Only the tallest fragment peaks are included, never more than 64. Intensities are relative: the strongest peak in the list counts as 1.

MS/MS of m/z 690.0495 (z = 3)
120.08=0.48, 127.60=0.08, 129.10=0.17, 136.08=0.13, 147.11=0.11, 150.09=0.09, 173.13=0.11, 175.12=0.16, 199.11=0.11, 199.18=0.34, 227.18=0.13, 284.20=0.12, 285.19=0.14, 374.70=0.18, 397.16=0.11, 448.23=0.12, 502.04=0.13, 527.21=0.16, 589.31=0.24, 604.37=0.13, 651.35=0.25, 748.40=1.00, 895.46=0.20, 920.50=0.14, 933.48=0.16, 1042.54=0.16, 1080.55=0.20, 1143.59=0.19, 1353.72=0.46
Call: LLGM[Oxidation]VGKPITFFPEFTVR (0.99)
Modified residues: oxidation on M4; Chemical formula: C99H154N22O24S; Theoretical neutral mass: 2067.1227 Da; Precursor error: +1.9 ppm; Matched intensity: 65%; Backbone bonds with an ion: 9 of 17; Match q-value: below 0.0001; Source protein: Dense granule protein GRA12 (TGME49_275860, S8GJ92); Location: 132-149; Taxon: Toxoplasma gondii; Observed mass: 2067.127 Da; Order not fixed by the main ion series: M4-K7, P8-I9, E14-V17
Peak annotations: 748.40 [y6], 120.08 [F immonium], 1353.72 [y11], 199.18 [a2], 651.35 [y5], 895.46 [y7], 1143.59 [y9], 374.70 [y6(2+)], 1042.54 [y8], 175.12 [y1], 285.19 [int VGK], 227.18 [b2], 284.20 [b3], 448.23 [y7(2+)]

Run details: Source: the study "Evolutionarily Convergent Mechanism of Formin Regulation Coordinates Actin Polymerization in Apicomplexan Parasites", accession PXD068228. Taxonomy: Toxoplasma gondii ME49. Recorded for this sample: strain: ME49; extract: in-gel tryptic digest. Cleavage enzyme: trypsin. Acquisition was done on Orbitrap Eclipse.